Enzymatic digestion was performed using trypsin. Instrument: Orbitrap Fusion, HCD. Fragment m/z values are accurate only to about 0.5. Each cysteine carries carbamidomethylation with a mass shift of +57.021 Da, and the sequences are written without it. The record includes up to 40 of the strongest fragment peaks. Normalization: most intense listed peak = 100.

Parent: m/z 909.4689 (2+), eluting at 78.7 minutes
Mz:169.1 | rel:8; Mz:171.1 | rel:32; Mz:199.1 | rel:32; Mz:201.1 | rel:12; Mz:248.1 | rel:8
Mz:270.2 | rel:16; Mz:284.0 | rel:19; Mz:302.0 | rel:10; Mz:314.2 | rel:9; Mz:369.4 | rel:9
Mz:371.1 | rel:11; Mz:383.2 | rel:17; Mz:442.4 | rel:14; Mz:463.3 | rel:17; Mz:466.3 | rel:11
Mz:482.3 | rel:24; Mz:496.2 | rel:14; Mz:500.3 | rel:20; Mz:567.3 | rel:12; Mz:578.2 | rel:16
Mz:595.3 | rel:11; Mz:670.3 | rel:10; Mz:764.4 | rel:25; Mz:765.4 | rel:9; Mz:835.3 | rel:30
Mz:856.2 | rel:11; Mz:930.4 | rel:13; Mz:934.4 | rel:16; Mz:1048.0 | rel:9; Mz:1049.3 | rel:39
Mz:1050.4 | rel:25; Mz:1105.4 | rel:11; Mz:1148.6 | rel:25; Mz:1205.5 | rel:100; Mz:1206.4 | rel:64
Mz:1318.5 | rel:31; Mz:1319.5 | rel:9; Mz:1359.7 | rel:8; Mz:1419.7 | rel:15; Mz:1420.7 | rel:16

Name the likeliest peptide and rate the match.
VVAETIGVDVAWDNTTK (confidence 99%)

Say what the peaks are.
m/z 1205.5: y11
m/z 1206.4: y11 13C
m/z 1049.3: y9
m/z 171.1: a2
m/z 199.1: b2
m/z 1318.5: y12
m/z 835.3: y7
m/z 1148.6: y10
m/z 1050.4: y9 13C
m/z 764.4: y6
m/z 482.3: b5-H2O
m/z 500.3: b5
m/z 463.3: y4
m/z 1420.7: y13 13C
m/z 578.2: y5
m/z 934.4: y8
m/z 270.2: b3
m/z 1419.7: y13
m/z 371.1: a4
m/z 595.3: b6-H2O
m/z 670.3: b7
m/z 1319.5: y12 13C
m/z 765.4: y6 13C
m/z 248.1: y2

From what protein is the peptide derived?
Copper amine oxidase domain protein (HMPREF0389_01546, D6GTV7), residues 579 to 595.

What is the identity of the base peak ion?
The peak at m/z 1205.5 belongs to y11, i.e. the last 11 residues (GVDVAWDNTTK), charge 1+.

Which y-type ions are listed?
y2, y4, y5, y6, y7, y8, y9, y10, y11, y12 and y13.

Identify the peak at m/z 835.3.
Assignment for m/z 835.3: y7, i.e. the last 7 residues (AWDNTTK), charge 1+.